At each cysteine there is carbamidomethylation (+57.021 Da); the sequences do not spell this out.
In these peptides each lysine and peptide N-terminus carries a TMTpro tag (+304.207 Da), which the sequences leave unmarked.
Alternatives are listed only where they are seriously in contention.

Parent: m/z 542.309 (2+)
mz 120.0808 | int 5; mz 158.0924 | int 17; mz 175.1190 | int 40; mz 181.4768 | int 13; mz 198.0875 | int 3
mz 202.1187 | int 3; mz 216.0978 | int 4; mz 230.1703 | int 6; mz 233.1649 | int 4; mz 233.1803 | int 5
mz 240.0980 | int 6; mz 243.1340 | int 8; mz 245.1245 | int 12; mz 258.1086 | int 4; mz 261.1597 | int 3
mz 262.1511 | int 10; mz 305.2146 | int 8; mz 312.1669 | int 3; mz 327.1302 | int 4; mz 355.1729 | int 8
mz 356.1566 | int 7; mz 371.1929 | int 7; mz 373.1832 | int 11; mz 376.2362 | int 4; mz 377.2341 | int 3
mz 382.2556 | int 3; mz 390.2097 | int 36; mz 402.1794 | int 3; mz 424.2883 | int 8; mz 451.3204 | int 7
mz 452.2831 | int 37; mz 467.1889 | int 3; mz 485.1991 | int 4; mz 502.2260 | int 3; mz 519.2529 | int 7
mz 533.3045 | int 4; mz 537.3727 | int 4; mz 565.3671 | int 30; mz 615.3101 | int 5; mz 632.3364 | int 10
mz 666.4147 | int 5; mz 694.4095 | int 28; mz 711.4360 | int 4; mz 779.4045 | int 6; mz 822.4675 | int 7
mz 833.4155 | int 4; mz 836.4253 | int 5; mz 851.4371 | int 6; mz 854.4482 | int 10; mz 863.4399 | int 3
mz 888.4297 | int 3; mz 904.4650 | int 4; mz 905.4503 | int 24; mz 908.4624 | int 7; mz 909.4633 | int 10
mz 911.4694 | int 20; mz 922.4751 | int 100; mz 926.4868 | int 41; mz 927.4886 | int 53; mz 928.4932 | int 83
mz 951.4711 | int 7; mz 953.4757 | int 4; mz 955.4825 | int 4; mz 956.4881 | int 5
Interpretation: FLEAGSR - 98%
Modified residues: only the fixed ones
Elemental formula: C42[13C]7H79N11[15N]2O14
Calculated mass: 1082.6045 Da
Intensity explained: 39%
Bond coverage: 5 of 6
Protein match: Tubulin polyglutamylase complex subunit 1 (TPGS1, Q6ZTW0)
Location: 240-246
Stretches of unproven order: A4-G5
Annotation: 120.0808 [imm. F], 158.0924 [y1-NH3], 175.1190 [y1], 198.0875 [int(AGS-H2O)], 216.0978 [int(AGS)], 240.0980 [int(EAG-H2O)], 245.1245 [y2-NH3], 258.1086 [int(EAG)], 262.1511 [y2], 305.2146 [whole tag], 371.1929 [int(LEAG)], 373.1832 [y4-NH3], 390.2097 [y4], 424.2883 [a1], 452.2831 [b1], 502.2260 [y5-NH3], 519.2529 [y5], 533.3045 [precursor-H2O^2+], 537.3727 [a2], 565.3671 [b2], 615.3101 [y6-NH3], 632.3364 [y6], 666.4147 [a3], 694.4095 [b3], 822.4675 [b5]

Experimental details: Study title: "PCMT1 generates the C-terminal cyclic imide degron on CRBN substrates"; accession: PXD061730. Species listed for the study: Homo sapiens and Mus musculus. Conditions of this sample: run type: fraction series; material: hippocampus; tmt channels: wild type and Crbn knockout mice (4 each); fraction: 10. The protease here was trypsin. Fragmentation by HCD; spectra measured on Orbitrap Eclipse.